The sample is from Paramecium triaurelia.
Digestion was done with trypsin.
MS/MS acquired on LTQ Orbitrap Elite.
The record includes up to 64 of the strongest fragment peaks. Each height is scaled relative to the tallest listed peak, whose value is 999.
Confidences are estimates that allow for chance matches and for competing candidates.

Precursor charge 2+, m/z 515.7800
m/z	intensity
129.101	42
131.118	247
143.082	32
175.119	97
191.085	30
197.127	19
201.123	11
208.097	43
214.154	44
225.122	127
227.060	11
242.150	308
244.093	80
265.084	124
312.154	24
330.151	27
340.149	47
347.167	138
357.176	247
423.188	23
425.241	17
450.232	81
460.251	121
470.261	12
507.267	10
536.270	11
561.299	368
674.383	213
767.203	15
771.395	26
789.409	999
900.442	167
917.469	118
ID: LQDITLGDR
Certainty: 75%
Could also be: LQDLTLGDR (25%)
Precursor neutral mass: 1029.545 Da
Interpreted peaks, assuming the first:
y_1 175.119
a_2 214.154
b_2-NH3 225.122
b_2 242.150
internal QD 244.093
b_3-NH3 340.149
y_3 347.167
b_3 357.176
y_8-H2O++ 450.232
y_4 460.251
b_4 470.261
precursor-NH3++ 507.267
y_5 561.299
y_6 674.383
y_7-H2O 771.395
y_7 789.409
y_8-NH3 900.442
y_8 917.469